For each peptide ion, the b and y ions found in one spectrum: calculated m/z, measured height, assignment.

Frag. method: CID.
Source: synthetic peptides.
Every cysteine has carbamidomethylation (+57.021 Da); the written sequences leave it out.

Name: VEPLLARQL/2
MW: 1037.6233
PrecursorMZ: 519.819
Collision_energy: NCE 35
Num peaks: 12
229.118 8 b2
260.160 1 y2
405.763 100 y7++
416.262 3 y3
439.255 1 b4
454.272 8 b8++
487.299 8 y4
552.339 5 b5
600.383 6 y5
623.376 2 b6
779.477 4 b7
810.520 21 y7

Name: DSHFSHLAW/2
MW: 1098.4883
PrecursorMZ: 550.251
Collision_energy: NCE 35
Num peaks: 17
205.097 14 y1
276.134 15 y2
340.125 4 b3
356.146 7 b6++
389.218 3 y3
412.688 35 b7++
449.222 100 y7++
487.194 4 b4
492.738 13 y8++
526.277 2 y4
574.226 2 b5
613.309 5 y5
711.284 13 b6
760.378 7 y6
824.369 22 b7
895.406 30 b8
897.437 1 y7

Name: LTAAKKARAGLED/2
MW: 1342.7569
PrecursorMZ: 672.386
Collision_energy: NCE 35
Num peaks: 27
263.087 1 y2
286.176 4 b3
307.205 2 b6++
342.724 1 b7++
357.213 12 b4
376.171 5 y3
430.235 6 y8++
456.293 5 b9++
484.804 5 b10++
485.308 19 b5
494.283 17 y9++
504.230 2 y5
529.801 20 y10++
541.346 20 b11++
565.320 63 y11++
605.867 100 b12++
613.403 13 b6
615.844 93 y12++
660.331 6 y6
731.368 57 y7
840.541 4 b8
859.463 64 y8
911.578 4 b9
968.600 1 b10
987.558 22 y9
1058.595 6 y10
1129.632 7 y11